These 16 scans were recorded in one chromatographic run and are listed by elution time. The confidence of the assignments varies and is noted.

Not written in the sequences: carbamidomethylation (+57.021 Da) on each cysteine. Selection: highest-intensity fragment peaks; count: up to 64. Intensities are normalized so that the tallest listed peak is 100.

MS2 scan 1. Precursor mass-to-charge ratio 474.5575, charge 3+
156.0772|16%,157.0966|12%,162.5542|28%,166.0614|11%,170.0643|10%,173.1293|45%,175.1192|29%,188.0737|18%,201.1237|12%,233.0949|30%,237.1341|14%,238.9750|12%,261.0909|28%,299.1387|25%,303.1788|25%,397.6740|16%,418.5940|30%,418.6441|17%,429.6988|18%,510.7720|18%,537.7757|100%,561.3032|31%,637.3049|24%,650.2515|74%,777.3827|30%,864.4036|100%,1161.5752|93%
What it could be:
1. MESPISSEGNKDK [90%]
Monoisotopic mass: 1420.6504 Da | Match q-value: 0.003 | Order taken from the database: M1-E2, P4-I5, S7-E8, G9-K13
Identified fragments:
mz,ion
173.1293,int(IS-CO)
201.1237,int(IS)
233.0949,a2
261.0909,b2
537.7757,y10++
561.3032,y5
637.3049,y12-NH3++
777.3827,y7
864.4036,y8
1161.5752,y11

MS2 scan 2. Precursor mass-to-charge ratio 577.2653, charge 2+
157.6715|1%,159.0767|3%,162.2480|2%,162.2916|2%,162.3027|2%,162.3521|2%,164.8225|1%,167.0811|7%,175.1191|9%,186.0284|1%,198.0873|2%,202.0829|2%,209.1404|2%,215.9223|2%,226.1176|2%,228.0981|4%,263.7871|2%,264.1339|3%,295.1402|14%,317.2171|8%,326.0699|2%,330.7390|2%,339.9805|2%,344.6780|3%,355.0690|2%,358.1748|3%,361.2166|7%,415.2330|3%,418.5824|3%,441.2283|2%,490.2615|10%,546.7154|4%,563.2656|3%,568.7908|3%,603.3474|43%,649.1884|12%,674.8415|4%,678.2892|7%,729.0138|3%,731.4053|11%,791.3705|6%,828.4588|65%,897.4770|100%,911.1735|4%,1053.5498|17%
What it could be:
1. SAS[Phospho]PQLESVR [98%]
Monoisotopic mass: 1152.5176 Da | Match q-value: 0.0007 | Order taken from the database: S1-A2, S8-V9
Identified fragments:
mz,ion
159.0767,b2
175.1191,y1
226.1176,int(PQ)
228.0981,b3-H3PO4
361.2166,y3
490.2615,y4
603.3474,y5
731.4053,y6
828.4588,y7
897.4770,y8-H3PO4

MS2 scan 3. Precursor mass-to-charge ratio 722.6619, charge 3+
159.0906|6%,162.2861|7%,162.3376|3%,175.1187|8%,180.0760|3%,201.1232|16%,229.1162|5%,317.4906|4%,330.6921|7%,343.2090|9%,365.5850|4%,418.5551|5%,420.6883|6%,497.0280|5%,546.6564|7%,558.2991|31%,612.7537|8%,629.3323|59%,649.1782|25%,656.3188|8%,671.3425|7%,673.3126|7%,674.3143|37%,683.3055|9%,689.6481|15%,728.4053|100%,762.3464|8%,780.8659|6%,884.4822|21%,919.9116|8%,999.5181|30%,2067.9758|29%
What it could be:
1. SGGS[Phospho]KAWGNNQDGVVASQPAR [45%]
2. S[Phospho]GGSKAWGNNQDGVVASQPAR [45%]
Too few site-determining ions to place the modification firmly.
Identified fragments (first sequence):
mz,ion
159.0906,immonium W
175.1187,y1
343.2090,y3
558.2991,y5
629.3323,y6
656.3188,b7-H3PO4
728.4053,y7
884.4822,y9
999.5181,y10

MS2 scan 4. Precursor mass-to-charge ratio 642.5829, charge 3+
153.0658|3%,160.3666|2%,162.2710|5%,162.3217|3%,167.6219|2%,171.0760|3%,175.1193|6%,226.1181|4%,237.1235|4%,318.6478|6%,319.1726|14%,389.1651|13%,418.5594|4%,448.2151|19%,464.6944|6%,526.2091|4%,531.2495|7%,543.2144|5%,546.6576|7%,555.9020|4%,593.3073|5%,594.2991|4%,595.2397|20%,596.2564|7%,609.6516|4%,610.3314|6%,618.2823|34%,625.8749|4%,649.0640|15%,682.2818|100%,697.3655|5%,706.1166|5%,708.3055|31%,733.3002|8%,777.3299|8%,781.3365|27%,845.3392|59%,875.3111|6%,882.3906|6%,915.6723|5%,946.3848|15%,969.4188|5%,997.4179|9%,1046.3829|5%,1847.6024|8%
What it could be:
1. S[Phospho]RTTS[Phospho]LSSTYSM[Oxidation]EGSR [45%]
2. SRT[Phospho]TS[Phospho]LSSTYSM[Oxidation]EGSR [15%]
3. SRTT[Phospho]S[Phospho]LSSTYSM[Oxidation]EGSR [15%]
4. S[Phospho]RTT[Phospho]SLSSTYSM[Oxidation]EGSR [10%]
Too few site-determining ions to place the modification firmly.
Identified fragments (first sequence):
mz,ion
175.1193,y1
319.1726,y3
448.2151,y4
464.6944,y8-H2O++
526.2091,b4
531.2495,y5-CH4SO
595.2397,y5
618.2823,y6-CH4SO
682.2818,y6
708.3055,b6-H3PO4
845.3392,y7
875.3111,b7-H2O
882.3906,y8-CH4SO
946.3848,y8

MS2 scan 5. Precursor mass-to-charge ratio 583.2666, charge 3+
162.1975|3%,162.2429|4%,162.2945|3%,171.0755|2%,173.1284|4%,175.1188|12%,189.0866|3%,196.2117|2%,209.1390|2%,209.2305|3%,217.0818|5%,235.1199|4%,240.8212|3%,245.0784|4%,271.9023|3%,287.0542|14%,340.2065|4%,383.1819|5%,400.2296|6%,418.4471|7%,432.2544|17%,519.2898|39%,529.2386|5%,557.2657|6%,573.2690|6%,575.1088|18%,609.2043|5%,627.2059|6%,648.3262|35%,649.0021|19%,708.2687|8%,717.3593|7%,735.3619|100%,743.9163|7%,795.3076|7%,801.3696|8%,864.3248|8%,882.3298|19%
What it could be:
1. SRS[Phospho]ESVSSLSESGSLR [60%]
2. S[Phospho]RSESVSSLSESGSLR [20%]
3. SRSES[Phospho]VSSLSESGSLR [5%]
Too few site-determining ions to place the modification firmly.
Identified fragments (first sequence):
mz,ion
175.1188,y1
189.0866,int(ES-CO)
217.0818,int(ES)
432.2544,y4
519.2898,y5
529.2386,b5-H3PO4
609.2043,b5-H2O
627.2059,b5
648.3262,y6
708.2687,b6-H2O
717.3593,y7-H2O
735.3619,y7
795.3076,b7-H2O
882.3298,b8-H2O

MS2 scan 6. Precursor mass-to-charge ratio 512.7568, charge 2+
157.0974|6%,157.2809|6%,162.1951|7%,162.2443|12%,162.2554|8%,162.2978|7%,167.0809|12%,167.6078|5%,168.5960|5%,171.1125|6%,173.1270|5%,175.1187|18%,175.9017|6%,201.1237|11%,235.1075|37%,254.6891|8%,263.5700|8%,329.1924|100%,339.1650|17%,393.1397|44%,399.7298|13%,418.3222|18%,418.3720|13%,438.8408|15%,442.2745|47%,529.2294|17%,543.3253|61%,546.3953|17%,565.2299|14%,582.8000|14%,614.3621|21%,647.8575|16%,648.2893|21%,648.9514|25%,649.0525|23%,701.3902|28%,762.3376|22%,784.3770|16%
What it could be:
1. [Gln->pyro-Glu]-QDPSATLPGR [99%]
Monoisotopic mass: 1023.4985 Da | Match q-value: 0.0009 | Order taken from the database: Q1-D2, P8-G9
Identified fragments:
mz,ion
175.1187,y1
329.1924,y3
393.1397,b4-H2O
399.7298,y8++
442.2745,y4
543.3253,y5
565.2299,b6-H2O
614.3621,y6
701.3902,y7

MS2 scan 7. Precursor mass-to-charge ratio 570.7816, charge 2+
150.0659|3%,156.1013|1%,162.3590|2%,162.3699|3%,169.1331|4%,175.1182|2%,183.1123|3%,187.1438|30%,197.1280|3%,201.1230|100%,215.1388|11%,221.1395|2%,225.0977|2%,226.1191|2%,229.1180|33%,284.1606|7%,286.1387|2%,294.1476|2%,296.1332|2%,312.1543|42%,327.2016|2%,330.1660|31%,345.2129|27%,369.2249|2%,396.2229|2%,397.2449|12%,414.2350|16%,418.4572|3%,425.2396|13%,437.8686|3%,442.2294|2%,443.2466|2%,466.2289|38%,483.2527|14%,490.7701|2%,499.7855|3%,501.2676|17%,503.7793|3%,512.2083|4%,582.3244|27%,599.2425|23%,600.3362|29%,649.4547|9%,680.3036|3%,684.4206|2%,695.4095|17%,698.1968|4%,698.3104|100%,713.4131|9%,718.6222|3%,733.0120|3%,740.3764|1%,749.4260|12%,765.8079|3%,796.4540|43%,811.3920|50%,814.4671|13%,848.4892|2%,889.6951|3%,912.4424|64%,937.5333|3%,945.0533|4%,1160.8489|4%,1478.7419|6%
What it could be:
1. DLTIVSS[Phospho]PTK [98%]
Monoisotopic mass: 1139.5475 Da | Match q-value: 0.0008 | Order taken from the database: D1-L2, P8-K10
Identified fragments:
mz,ion
187.1438,int(LT-CO)
197.1280,int(LT-H2O)
201.1230,a2
215.1388,int(LT)
229.1180,b2
312.1543,b3-H2O
327.2016,y3-H2O
330.1660,b3
345.2129,y3
414.2350,y4-H3PO4
425.2396,b4-H2O
443.2466,b4
501.2676,y5-H3PO4
512.2083,y4
599.2425,y5
600.3362,y6-H3PO4
680.3036,y6-H2O
698.3104,y6
713.4131,y7-H3PO4
811.3920,y7
814.4671,y8-H3PO4
912.4424,y8

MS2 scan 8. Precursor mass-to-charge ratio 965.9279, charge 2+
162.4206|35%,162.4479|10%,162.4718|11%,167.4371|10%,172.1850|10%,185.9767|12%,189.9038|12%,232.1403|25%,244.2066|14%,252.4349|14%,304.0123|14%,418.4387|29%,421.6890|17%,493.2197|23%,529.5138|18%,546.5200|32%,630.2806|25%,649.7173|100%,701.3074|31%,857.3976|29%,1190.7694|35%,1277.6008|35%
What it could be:
1. [Gln->pyro-Glu]-QPATTGDAWYGVAHGCTR [90%]
Monoisotopic mass: 1929.8428 Da | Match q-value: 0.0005 | Order taken from the database: Q1-D7, A8-Y10, G11-V12, G15-R18
Identified fragments:
mz,ion
493.2197,y4
630.2806,y5
701.3074,y6
857.3976,y8
1277.6008,y11

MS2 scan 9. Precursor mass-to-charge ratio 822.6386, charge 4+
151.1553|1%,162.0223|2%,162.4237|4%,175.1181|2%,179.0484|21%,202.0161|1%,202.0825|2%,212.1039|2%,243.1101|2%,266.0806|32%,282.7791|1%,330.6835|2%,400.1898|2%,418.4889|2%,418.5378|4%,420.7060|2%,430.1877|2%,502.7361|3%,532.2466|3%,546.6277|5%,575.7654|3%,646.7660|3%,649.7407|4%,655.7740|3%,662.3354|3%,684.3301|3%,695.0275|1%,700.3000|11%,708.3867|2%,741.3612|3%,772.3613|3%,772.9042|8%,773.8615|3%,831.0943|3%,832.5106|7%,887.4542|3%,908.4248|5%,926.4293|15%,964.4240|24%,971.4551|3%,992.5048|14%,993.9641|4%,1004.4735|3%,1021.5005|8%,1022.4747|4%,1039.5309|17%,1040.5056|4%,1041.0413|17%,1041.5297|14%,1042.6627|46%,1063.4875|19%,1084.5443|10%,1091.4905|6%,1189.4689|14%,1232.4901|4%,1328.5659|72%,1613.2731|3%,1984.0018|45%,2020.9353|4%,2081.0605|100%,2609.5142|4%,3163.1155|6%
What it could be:
1. SNEGRSS[Phospho]PPQSPPNEVEEEDPLPPIRPPR [70%]
2. SNEGRS[Phospho]SPPQSPPNEVEEEDPLPPIRPPR [15%]
Too few site-determining ions to place the modification firmly.
Identified fragments (first sequence):
mz,ion
175.1181,y1
202.0825,b2
212.1039,int(PN)
700.3000,b7-H3PO4
708.3867,y12++
772.9042,y13++
832.5106,y7
992.5048,y17++
1022.4747,b10-H3PO4
1041.0413,y18++
1042.6627,y9
1084.5443,y19++
1189.4689,b11-H2O
1984.0018,y17
2081.0605,y18

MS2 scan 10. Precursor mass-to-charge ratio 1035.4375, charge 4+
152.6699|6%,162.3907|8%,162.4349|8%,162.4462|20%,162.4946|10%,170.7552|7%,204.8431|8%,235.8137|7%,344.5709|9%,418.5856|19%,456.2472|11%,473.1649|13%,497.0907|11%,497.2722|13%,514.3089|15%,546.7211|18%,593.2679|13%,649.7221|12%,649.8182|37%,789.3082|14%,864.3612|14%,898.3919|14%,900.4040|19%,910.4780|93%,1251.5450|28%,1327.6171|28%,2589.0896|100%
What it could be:
1. NDQDTWDYTNPSLSGQDTDADGNWDSSQDPNANPNKR [60%]
Identified fragments:
mz,ion
473.1649,b4
514.3089,y4
900.4040,y16++
910.4780,y8
1251.5450,y23++
1327.6171,y12
2589.0896,y24

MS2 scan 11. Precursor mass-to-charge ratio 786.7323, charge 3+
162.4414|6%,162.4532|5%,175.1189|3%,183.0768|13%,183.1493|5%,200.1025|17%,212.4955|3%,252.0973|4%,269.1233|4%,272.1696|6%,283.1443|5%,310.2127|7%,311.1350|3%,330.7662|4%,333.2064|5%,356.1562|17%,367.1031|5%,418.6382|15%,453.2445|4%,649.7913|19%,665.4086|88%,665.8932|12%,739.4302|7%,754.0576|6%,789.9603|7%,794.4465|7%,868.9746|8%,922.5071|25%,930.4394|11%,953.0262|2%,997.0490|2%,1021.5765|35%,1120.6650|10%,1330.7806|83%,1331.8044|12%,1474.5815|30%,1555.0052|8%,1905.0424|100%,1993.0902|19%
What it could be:
1. AQS[Phospho]SPASATFPIVVQEPPAKPR [60%]
2. AQSS[Phospho]PASATFPIVVQEPPAKPR [40%]
Too few site-determining ions to place the modification firmly.
Identified fragments (first sequence):
mz,ion
175.1189,y1
183.0768,b2-NH3
200.1025,b2
269.1233,b3-H3PO4
272.1696,y2
310.2127,int(PIV)
333.2064,y6++
356.1562,b4-H3PO4
367.1031,b3
453.2445,y8-NH3++
665.4086,y6
665.8932,y12++
739.4302,y13++
789.9603,y14++
794.4465,y7
868.9746,y16++
922.5071,y8
930.4394,b10-H3PO4
953.0262,y18++
1021.5765,y9
1120.6650,y10
1330.7806,y12
1905.0424,y18

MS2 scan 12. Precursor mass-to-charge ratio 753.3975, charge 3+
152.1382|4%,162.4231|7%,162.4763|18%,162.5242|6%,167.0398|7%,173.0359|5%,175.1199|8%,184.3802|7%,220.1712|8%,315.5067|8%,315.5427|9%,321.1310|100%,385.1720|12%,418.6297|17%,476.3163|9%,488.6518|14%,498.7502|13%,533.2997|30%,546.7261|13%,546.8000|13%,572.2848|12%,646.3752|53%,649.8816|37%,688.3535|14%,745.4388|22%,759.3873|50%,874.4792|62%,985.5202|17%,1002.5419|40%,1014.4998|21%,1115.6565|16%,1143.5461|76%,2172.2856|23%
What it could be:
1. TTEKEVAPSAEIQEVLSAEVK [90%]
Monoisotopic mass: 2257.1689 Da | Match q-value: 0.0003 | Order taken from the database: T1-V6, P8-A10, S17-K21
Identified fragments:
mz,ion
385.1720,int(PSAE)
498.7502,b10-H2O++
533.2997,y5
572.2848,b11++
646.3752,y6
688.3535,b6
745.4388,y7
759.3873,b7
874.4792,y8
985.5202,y9-NH3
1002.5419,y9
1014.4998,b10
1143.5461,b11

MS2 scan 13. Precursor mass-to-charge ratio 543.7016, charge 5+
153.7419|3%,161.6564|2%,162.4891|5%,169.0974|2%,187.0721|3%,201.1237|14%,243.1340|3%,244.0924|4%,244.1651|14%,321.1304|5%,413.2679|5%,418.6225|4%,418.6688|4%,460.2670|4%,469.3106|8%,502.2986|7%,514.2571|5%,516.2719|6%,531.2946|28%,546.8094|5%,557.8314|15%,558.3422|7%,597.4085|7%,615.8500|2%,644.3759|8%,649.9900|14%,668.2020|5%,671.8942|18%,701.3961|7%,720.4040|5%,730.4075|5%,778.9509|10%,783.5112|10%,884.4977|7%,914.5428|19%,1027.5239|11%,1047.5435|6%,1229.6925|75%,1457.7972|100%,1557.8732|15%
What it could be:
1. KPASFLGEGASLVDLDSLMSVKPKPK [99%]
Monoisotopic mass: 2713.4724 Da | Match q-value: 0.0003 | Order taken from the database: K1-F5, E8-L12, S17-L18, S20-V21, P23-K24, P25-K26
Identified fragments:
mz,ion
169.0974,int(PA)
187.0721,int(GE)
201.1237,int(SL)
244.0924,int(GEG)
244.1651,y2
469.3106,y4
514.2571,b5-NH3
531.2946,b5
557.8314,y10++
597.4085,y5
644.3759,b6
671.8942,y12++
701.3961,b7
720.4040,y13-H2O++
778.9509,y14++
783.5112,y7
914.5428,y8
1027.5239,b11-H2O
1229.6925,y11
1457.7972,y13

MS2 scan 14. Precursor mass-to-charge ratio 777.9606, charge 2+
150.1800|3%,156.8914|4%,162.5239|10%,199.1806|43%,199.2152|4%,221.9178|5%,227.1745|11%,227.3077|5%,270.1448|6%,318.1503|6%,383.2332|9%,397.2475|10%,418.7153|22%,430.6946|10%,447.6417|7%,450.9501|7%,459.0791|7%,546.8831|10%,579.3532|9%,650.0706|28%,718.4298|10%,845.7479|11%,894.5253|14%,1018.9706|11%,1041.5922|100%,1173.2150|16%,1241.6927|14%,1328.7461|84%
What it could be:
1. IISTVFTTIGVLYK [90%]
Monoisotopic mass: 1553.9069 Da | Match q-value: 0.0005 | Order taken from the database: T4-V5, T8-I9, G10-K14
Identified fragments:
mz,ion
199.1806,a2
227.1745,b2
397.2475,y7++
579.3532,y5
894.5253,y8
1041.5922,y9
1241.6927,y11
1328.7461,y12

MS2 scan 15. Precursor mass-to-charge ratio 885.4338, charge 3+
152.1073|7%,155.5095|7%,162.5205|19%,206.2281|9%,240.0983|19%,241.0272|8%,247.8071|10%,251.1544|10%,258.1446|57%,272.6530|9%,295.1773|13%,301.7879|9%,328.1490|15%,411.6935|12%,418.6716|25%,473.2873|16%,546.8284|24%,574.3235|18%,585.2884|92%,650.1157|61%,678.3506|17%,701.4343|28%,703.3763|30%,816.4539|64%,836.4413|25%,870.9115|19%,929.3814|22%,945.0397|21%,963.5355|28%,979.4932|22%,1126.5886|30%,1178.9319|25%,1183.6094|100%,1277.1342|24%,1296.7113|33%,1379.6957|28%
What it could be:
1. S[Phospho]PKPGPVTQEQELGYFLETGLQR [90%]
Monoisotopic mass: 2653.2789 Da | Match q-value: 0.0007 | Order taken from the database: S1-E12, G20-R23
Identified fragments:
mz,ion
295.1773,b3-H3PO4
473.2873,y4
574.3235,y5
703.3763,y6
816.4539,y7
963.5355,y8
1126.5886,y9
1183.6094,y10
1296.7113,y11

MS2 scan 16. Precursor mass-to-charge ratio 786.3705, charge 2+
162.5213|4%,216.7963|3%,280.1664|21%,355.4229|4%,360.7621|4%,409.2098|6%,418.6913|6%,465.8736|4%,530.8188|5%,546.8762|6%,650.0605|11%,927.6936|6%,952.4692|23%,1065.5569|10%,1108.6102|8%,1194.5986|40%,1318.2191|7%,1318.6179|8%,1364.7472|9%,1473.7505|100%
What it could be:
1. T[Phospho]PVEITALEESFR [90%]
Monoisotopic mass: 1570.7280 Da | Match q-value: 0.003 | Order taken from the database: T1-V3, T6-R13
Identified fragments:
mz,ion
280.1664,b3-H3PO4
409.2098,b4-H3PO4
952.4692,y8
1065.5569,y9
1194.5986,y10

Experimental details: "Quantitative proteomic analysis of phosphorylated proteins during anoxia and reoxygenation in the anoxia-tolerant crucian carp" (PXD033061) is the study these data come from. The biological source of the sample is Carassius carassius. Sample details: material: brain; extract: phosphopeptides (TiO2 enrichment). The peptides result from digestion with trypsin. Measured on Q Exactive.